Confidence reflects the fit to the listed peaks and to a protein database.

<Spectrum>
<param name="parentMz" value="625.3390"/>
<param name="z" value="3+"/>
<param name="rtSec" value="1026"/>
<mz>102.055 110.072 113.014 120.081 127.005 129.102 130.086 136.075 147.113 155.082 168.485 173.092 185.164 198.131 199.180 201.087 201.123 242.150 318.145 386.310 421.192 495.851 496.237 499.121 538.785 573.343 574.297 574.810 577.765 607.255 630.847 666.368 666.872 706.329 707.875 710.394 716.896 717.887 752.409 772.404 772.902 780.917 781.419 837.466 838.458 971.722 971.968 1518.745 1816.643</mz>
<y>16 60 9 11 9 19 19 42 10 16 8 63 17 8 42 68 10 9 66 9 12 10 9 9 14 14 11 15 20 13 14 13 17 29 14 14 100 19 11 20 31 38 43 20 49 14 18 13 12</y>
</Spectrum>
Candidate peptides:
1) AELQTALAHTQHAARQK [0.99]
Modified residues: none
Calculated monoisotopic mass: 1872.9918 Da
Precursor error: +1.8 ppm
Cleavages seen: 11 of 16
Protein match: Golgin subfamily A member 2 (GOLGA2, Q08379)
Position in protein: 231-247
Protein's organism: Homo sapiens
Observed mass: 1872.995 Da
Residues the ladder does not order: A1-E2, H9-T10, A13-Q16
Identified fragments: y1 +K = 147.113, y5 = 573.343, y6 +H = 710.394, y7 +Q = 838.458, y9 2+ +HT = 538.785, y10 2+ +A = 574.297, y11 2+ +L = 630.847, y12 2+ +A = 666.368, y13 2+ +T = 716.896, y14 2+ +Q = 780.917, y15 2+ +L = 837.466, b2 +AE = 201.087, y1-H2O = 129.102, y1-NH3 = 130.086, y13-H2O 2+ = 707.875, y14-NH3 2+ = 772.404, b8-NH3 = 781.419, a2 = 173.092, internal LQ = 242.150, imm E = 102.055, imm H = 110.072, y12 2+ 13C = 666.872, y14-NH3 2+ 13C = 772.902

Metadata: Organism(s): Homo sapiens. Experimental condition: method: Q Exactive, LC-MS/MS. The enzyme used for digestion was trypsin. Fragmentation by HCD.